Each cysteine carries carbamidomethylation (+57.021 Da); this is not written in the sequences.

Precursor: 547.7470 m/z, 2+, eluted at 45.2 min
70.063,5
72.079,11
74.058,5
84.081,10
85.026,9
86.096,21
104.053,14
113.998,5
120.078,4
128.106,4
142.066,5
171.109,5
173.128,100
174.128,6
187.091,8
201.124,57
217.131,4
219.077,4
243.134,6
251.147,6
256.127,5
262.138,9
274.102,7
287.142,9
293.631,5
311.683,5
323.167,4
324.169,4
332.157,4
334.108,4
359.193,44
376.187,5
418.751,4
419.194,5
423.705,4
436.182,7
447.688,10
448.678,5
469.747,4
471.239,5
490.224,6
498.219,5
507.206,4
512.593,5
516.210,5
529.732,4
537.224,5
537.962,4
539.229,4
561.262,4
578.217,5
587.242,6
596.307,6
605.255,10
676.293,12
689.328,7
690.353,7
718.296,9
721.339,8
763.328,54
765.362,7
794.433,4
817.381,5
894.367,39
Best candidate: SLMSDAMPDK
Estimated confidence: 99%
Not ruled out: none
Modifications: none
Molecular formula: C44H75N11O17S2
Error: +1.0 ppm
Matched intensity: 65%
Bonds covered: 7 of 9
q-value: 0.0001
Neutral mass: 1093.479 Da
Residues the ladder does not order: S1-L2, D9-K10
Ion assignments: 262.138 y2 | 359.193 y3 | 490.224 y4 | 561.262 y5 | 676.293 y6 | 763.328 y7 | 894.367 y8 | 447.688 y8(2+) | 201.124 b2 | 419.194 b4 | 605.255 b6 | 516.210 b5-18 | 587.242 b6-18 | 718.296 b7-18 | 173.128 a2 | 539.229 precursor-17(2+) | 219.077 internal MS | 274.102 internal SDA | 70.063 immonium P | 84.081 immonium K-17 | 86.096 immonium L/I | 104.053 immonium M

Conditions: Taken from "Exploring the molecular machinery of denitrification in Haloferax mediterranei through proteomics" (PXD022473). Material from Haloferax mediterranei ATCC 33500 was analysed. Recorded for this sample: strain: R-4 (ATCC 33500); material: membrane fraction (detergent micelles); genotype: wild type; treatment: anaerobic with 50 mM nitrate (denitrifying); time: 6 days anaerobic incubation; medium: 20% salt water with 0.5% yeast extract; extract: Triton X-100 solubilised membrane proteins; method: reversed-phase peptide LC, positive ESI QTOF, Auto MS/MS. The digest was prepared with trypsin. The technique used to fragment the peptides was CID.